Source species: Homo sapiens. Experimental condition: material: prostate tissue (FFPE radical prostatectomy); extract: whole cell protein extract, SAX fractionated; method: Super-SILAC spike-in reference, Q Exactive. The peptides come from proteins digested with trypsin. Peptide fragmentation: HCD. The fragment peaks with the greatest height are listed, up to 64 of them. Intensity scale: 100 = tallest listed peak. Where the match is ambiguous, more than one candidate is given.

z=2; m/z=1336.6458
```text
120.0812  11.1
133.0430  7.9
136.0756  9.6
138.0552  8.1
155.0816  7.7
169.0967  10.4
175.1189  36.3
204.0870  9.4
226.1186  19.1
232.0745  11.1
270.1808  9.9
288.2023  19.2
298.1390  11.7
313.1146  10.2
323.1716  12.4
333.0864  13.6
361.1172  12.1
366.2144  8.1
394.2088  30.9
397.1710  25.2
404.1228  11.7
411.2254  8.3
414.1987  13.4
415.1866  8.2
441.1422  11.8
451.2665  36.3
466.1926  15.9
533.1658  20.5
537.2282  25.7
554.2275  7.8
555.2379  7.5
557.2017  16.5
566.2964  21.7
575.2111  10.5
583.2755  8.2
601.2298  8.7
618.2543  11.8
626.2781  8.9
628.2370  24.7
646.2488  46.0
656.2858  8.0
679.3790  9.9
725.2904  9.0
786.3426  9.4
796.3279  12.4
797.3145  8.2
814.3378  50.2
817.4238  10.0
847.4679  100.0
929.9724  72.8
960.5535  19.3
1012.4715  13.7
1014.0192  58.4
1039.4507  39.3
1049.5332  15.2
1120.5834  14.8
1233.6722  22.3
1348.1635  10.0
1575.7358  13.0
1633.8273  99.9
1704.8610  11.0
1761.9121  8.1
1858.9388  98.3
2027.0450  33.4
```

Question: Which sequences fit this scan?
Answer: EIGDC(cam)APAPGAPSTDLC(cam)LPALDYLR
Confidence: near certain, 99%
Not ruled out: n/a

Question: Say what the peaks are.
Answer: 133.04 = imm C(cam), 136.08 = imm Y, 155.08 = int(PG), 169.10 = int(AP), 175.12 = y1, 226.12 = int(APG), 232.07 = int(C(cam)A), 288.20 = y2, 323.17 = int(PAPG), 333.09 = int(GDC(cam)), 394.21 = int(PAPGA), 397.17 = b4-H2O, 404.12 = int(GDC(cam)A), 415.19 = b4, 451.27 = y3, 557.20 = b5-H2O, 566.30 = y4, 575.21 = b5, 618.25 = a6, 628.24 = b6-H2O, 646.25 = b6, 679.38 = y5, 725.29 = b7-H2O, 786.34 = a8, 796.33 = b8-H2O, 814.34 = b8, 817.42 = y14(2+), 847.47 = y7, 929.97 = y17(2+), 960.55 = y8, 1014.02 = y19(2+), 1039.45 = b11, 1049.53 = y20(2+), 1120.58 = y9, 1233.67 = y10, 1633.83 = y14, 1704.86 = y15, 1858.94 = y17, 2027.05 = y19